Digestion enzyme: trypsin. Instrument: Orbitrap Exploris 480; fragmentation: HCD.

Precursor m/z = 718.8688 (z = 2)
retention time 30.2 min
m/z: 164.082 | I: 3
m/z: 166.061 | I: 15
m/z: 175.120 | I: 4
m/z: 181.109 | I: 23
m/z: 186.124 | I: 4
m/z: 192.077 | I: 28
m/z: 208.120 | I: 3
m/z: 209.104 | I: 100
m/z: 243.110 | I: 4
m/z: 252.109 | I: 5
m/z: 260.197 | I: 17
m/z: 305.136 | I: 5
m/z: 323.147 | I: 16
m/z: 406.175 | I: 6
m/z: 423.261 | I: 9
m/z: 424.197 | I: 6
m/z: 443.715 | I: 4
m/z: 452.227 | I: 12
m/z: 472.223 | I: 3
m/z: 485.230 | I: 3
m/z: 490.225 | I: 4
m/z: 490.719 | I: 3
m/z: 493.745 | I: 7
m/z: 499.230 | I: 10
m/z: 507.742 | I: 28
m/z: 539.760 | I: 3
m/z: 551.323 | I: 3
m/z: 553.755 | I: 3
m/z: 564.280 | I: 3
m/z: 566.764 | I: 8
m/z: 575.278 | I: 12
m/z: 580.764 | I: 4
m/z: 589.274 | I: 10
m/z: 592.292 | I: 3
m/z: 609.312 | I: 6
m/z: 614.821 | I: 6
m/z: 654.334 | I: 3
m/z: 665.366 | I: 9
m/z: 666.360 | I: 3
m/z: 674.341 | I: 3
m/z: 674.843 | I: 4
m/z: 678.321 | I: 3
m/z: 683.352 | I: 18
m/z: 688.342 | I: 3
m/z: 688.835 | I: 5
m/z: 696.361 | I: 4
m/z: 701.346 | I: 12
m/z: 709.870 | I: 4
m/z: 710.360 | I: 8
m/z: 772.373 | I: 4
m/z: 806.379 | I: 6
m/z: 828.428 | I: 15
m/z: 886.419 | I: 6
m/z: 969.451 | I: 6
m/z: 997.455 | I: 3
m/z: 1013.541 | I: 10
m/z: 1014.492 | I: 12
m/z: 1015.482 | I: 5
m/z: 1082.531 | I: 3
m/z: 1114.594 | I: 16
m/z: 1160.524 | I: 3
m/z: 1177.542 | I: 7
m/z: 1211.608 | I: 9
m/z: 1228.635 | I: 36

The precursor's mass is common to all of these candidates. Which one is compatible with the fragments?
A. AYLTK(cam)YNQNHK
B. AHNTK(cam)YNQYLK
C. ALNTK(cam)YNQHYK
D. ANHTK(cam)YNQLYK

Choose B, AHNTK(cam)YNQYLK. Matched b and y ions by option: 1 for A, 20 for B, 2 for C and 16 for D.

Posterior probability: 90%
Peak identities: 260.197 y2, 423.261 y3, 551.323 y4, 665.366 y5, 828.428 y6, 1013.541 y7, 1114.594 y8, 1228.635 y9, 614.821 y9^2, 683.352 y10^2, 209.104 b2, 323.147 b3, 424.197 b4, 609.312 b5, 772.373 b6, 886.419 b7, 443.715 b7^2, 507.742 b8^2, 1177.542 b9, 589.274 b9^2, 1211.608 y9-NH3, 674.341 y10-H2O^2, 674.843 y10-NH3^2, 305.136 b3-H2O, 592.292 b5-NH3, 997.455 b8-NH3, 499.230 b8-NH3^2, 1160.524 b9-NH3, 580.764 b9-NH3^2, 181.109 a2, 709.870 p-H2O^2, 710.360 p-NH3^2, 243.110 internal NQ, 252.109 internal HN, 406.175 internal YNQ, 564.280 internal NTK(cam)Y